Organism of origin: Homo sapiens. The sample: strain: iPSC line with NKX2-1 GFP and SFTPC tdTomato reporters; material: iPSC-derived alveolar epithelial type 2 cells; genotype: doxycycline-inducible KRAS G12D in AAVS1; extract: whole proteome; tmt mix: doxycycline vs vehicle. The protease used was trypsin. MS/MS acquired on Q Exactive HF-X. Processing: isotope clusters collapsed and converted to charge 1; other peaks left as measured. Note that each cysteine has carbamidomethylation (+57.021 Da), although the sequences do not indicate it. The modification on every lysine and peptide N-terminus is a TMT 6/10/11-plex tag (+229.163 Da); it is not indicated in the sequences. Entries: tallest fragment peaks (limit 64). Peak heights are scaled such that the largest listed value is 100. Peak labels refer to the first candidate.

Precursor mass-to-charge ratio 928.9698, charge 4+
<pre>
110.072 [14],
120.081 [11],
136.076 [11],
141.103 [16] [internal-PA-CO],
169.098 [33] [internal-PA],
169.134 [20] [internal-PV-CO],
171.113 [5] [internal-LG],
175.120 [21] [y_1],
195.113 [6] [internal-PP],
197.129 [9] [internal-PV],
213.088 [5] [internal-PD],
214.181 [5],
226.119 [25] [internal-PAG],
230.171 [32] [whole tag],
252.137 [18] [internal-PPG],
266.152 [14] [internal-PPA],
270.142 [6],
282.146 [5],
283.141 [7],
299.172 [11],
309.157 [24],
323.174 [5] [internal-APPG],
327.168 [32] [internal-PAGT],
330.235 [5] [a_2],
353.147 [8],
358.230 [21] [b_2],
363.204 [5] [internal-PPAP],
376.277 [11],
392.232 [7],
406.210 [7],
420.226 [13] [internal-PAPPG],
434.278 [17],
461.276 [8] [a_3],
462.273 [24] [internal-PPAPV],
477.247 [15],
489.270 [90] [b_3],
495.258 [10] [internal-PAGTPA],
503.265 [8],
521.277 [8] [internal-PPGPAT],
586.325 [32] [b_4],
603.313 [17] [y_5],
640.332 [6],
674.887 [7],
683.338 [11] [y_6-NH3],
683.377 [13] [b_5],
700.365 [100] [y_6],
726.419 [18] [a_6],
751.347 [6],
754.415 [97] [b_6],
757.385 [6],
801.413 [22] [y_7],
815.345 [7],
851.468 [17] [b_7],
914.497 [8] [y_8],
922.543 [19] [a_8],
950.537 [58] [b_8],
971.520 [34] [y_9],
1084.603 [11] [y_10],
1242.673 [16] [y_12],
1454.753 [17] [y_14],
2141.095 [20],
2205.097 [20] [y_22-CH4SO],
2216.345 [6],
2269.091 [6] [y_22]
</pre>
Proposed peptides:
- GAMPPAPVPAGTPAPPGPATM[+15.9949]M[+15.9949]PDGTLGLTPPTTER: strong
Modifications: oxidation on M21 and oxidation on M22
Formula: C159[13C]4H263N40[15N]O51S3
Error: -0.3 ppm
Share of listed intensity explained: 81%
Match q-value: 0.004
Organism: Homo sapiens
Precursor neutral mass: 3711.850 Da